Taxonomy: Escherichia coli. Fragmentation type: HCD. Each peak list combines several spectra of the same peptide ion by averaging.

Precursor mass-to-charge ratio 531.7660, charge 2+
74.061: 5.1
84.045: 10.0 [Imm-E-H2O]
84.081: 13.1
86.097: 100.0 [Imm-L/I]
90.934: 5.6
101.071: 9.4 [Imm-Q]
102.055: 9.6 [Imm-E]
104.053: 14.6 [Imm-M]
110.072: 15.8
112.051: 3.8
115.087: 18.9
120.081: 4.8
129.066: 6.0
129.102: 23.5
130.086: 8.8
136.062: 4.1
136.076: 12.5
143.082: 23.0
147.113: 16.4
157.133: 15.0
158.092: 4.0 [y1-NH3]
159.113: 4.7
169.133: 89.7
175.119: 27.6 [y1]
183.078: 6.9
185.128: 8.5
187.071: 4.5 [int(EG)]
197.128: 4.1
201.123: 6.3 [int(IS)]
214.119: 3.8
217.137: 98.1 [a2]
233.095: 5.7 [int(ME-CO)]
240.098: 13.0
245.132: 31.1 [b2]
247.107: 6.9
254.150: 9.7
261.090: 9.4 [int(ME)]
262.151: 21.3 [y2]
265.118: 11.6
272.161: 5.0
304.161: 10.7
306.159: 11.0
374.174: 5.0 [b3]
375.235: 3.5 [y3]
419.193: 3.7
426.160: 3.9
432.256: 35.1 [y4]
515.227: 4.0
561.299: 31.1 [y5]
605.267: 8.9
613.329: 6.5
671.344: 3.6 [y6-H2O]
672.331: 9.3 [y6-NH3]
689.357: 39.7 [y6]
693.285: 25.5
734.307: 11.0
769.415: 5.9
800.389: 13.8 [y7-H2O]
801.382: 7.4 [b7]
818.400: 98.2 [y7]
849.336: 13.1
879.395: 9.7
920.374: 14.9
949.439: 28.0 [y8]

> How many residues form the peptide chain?
It has 9 residues.

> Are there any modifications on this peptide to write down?
None.

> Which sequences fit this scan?
LMEQEGISR (99%)

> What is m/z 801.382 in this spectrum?
m/z 801.382, ion b7, the first 7 residues (LMEQEGI), charge 1+.

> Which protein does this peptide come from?
FAD:protein FMN transferase (apbE, P0AB85), residues 198 to 206.

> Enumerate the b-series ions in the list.
b2, b3 and b7.